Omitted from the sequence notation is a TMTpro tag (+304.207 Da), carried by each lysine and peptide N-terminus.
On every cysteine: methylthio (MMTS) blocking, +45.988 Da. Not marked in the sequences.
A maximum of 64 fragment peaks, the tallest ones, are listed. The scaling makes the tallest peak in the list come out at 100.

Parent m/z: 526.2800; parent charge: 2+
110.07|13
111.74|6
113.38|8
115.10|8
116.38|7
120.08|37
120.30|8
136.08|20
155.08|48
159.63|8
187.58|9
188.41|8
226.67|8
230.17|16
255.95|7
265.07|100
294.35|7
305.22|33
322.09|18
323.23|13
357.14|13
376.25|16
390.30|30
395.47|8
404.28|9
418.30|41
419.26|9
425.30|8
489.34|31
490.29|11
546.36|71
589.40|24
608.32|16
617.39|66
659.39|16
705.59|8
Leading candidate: IAGAIGPC [confident, 99%]
Modified residues: only the fixed ones
Calculated mass: 1050.5527 Da
Bond coverage: 6 of 7
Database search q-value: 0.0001
Source protein: Protein transport protein Sec23B (SEC23B, Q15437)
Taxon: Homo sapiens
Precursor neutral mass: 1050.545 Da
Specificity: one end was not made by the enzyme
Order not fixed by the main ion series: P7-C8
Fragment annotation: 155.08 = internal-GP, 265.07 = y2, 305.22 = intact tag, 322.09 = y3, 390.30 = a1, 418.30 = b1, 489.34 = b2, 546.36 = b3, 589.40 = a4, 617.39 = b4

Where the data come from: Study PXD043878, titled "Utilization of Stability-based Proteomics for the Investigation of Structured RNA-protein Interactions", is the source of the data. This sample is of Homo sapiens origin. Recorded for this sample: strain: LNCaP; material: nuclear lysate. Cleaved with trypsin. How were the spectra acquired? On Orbitrap Exploris 480, using HCD.